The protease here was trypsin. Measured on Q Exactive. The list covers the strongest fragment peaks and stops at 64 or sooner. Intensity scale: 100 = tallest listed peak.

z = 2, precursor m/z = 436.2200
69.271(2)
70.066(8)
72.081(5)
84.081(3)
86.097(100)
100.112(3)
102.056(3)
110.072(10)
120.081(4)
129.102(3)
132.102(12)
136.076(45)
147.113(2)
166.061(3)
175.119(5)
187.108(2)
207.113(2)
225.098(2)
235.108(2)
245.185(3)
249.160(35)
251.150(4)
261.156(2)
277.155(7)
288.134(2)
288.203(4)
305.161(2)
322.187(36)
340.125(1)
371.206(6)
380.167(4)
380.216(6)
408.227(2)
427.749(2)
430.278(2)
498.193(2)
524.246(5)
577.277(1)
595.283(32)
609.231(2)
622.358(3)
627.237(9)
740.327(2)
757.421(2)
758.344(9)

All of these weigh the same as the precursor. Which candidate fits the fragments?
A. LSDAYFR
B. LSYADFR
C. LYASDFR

Chosen: C (LYASDFR). Matched b and y ion counts: 3 for A, 3 for B and 6 for C.

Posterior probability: 0.95
Fragment ions: {"immonium L/I": 86.097, "immonium F": 120.081, "immonium Y": 136.076, "y1": 175.119, "int. YA-CO": 207.113, "int. YA": 235.108, "a2": 249.160, "b2": 277.155, "y2-NH3": 305.161, "y2": 322.187, "y4": 524.246, "y5-H2O": 577.277, "y5": 595.283, "y6": 758.344}